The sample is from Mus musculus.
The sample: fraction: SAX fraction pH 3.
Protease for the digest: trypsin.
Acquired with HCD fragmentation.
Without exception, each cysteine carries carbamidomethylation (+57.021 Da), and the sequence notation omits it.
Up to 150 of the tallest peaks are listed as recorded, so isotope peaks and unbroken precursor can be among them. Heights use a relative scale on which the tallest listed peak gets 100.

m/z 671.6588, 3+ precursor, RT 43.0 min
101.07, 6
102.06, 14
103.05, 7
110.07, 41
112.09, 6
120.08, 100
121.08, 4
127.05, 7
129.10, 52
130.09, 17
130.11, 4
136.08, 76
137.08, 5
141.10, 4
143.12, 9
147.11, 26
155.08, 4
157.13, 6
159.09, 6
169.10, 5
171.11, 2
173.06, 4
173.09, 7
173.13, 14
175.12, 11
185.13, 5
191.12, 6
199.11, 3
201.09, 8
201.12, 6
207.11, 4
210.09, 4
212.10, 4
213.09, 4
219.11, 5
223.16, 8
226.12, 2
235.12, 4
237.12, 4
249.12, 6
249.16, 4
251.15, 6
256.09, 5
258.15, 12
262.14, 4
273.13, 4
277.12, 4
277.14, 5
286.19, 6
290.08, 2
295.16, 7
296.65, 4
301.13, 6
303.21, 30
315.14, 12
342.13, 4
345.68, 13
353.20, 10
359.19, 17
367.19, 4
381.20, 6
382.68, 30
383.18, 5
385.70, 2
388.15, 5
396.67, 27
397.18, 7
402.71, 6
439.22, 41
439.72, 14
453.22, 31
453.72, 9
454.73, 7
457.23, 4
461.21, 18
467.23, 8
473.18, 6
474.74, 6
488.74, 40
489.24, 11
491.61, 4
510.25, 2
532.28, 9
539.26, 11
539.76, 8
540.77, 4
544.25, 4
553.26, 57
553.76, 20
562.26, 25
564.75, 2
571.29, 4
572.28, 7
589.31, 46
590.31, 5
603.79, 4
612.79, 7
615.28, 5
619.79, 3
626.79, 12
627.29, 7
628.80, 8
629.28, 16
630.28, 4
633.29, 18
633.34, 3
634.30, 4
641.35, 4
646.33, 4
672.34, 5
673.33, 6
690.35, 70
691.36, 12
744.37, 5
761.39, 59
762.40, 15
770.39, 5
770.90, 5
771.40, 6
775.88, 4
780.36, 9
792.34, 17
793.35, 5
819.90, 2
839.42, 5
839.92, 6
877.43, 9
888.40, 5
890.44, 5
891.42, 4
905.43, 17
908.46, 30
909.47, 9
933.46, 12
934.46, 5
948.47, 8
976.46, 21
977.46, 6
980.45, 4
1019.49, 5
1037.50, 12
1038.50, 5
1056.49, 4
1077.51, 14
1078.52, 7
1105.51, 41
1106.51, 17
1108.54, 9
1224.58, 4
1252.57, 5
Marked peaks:
y(1): 147.11
y(2): 303.21
y(4): 532.28
y(5): 589.31
y(5)++: 295.16
y(6): 690.35
y(6)++: 345.68
y(7): 761.39
y(7)++: 381.20
y(8): 908.46
y(8)++: 454.73
y(9): 1037.50
y(10): 1108.54
y(14)++: 839.42
b(2): 173.06
b(4): 473.18
b(5): 629.28
b(5)++: 315.14
b(6): 792.34
b(6)++: 396.67
b(7): 905.43
b(7)++: 453.22
b(8): 976.46
b(8)++: 488.74
b(9): 1105.51
b(9)++: 553.26
b(10): 1252.57
b(10)++: 626.79
y(1)-H2O: 129.10
y(1)-NH3: 130.09
y(2)-NH3: 286.19
y(5)-H2O: 571.29
y(5)-NH3: 572.28
y(6)-NH3: 673.33
y(7)-NH3: 744.37
y(8)-H2O: 890.44
y(9)-H2O: 1019.49
y(9)-H2O++: 510.25
b(7)-NH3: 888.40
b(9)-H2O++: 544.25
a(7): 877.43
a(8): 948.47
a(9): 1077.51
a(10): 1224.58
internal AT-H2O: 155.08
internal LA-CO: 157.13
internal AT: 173.09
internal LA: 185.13
internal FA-CO: 191.12
internal AE: 201.09
internal FA: 219.11
internal EF-CO: 249.12
internal YH-CO: 273.13
internal EF: 277.12
internal YH: 301.13
internal TGND: 388.15
internal YHR: 457.23
Imm-E: 102.06
Imm-H: 110.07
Imm-R-NH3: 112.09
Imm-F: 120.08
Imm-Y: 136.08
Imm-F M+1: 121.08
y(1)-H2O M+1: 130.11
Imm-Y M+1: 137.08
b(6)++ M+1: 397.18
b(7)++ M+1: 453.72
b(8)++ M+1: 489.24
b(9)++ M+1: 553.76
y(5) M+1: 590.31
b(10)++ M+1: 627.29
b(5) M+1: 630.28
y(6) M+1: 691.36
y(7) M+1: 762.40
b(6) M+1: 793.35
y(14)++ M+1: 839.92
b(8) M+1: 977.46
y(9) M+1: 1038.50
a(9) M+1: 1078.52
b(9) M+1: 1106.51
Possible identities:
  GDYHRYLAEFATGNDRK, probability 99%
Elemental formula: C88H129N27O28; Calculated monoisotopic mass: 2011.9500 Da; Error: +2.3 ppm; Intensity explained: 71%; Backbone bonds with an ion: 14 of 16; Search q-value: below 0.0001; From protein: 14-3-3 protein epsilon (Ywhae, P62259); Residues: 126-142; Protein's organism: Mus musculus; Residues whose order the peaks leave open: G1-D2, N14-D15